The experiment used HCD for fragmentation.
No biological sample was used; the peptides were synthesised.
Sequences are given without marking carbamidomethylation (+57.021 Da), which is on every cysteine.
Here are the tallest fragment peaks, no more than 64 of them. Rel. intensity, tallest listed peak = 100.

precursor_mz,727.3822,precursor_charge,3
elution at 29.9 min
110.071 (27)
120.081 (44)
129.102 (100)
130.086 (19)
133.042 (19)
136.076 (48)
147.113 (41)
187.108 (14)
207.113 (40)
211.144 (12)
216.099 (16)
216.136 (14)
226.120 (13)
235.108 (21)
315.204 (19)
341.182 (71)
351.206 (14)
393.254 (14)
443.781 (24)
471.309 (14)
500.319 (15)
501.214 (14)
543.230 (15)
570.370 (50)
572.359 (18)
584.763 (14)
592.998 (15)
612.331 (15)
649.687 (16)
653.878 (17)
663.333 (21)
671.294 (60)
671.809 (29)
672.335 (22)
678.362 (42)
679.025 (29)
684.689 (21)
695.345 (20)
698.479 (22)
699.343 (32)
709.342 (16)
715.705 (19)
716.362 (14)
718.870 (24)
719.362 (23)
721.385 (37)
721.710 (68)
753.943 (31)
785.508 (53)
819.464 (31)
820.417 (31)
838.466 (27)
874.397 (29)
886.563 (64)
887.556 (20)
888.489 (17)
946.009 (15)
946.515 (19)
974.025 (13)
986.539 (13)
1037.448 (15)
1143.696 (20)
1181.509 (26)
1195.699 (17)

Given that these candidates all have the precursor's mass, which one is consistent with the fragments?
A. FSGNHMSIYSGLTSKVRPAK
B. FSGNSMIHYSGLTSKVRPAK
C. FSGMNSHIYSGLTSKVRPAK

A
In terms of matched b and y ions, the counts are 19 for A, 16 for B and 16 for C.

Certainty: 99%
What each peak is: {"y1-18": 129.102, "prec-17^3": 721.710, "y8": 886.563, "y7": 785.508, "y5": 570.370, "imm. Y": 136.076, "imm. F": 120.081, "y19^3": 678.362, "y1": 147.113, "a2": 207.113, "prec-18^3": 721.385, "y14^2": 753.943, "y15^2": 819.464, "b8": 874.397, "imm. H": 110.071, "b11": 1181.509, "y8^2": 443.781, "y6": 698.479, "b2": 235.108, "y11": 1143.696, "y3": 315.204, "y1-17": 130.086, "y12^2": 653.878, "y9^2": 500.319, "b5": 543.230, "b9": 1037.448, "y7^2": 393.254, "internal SK": 216.136, "y4": 471.309}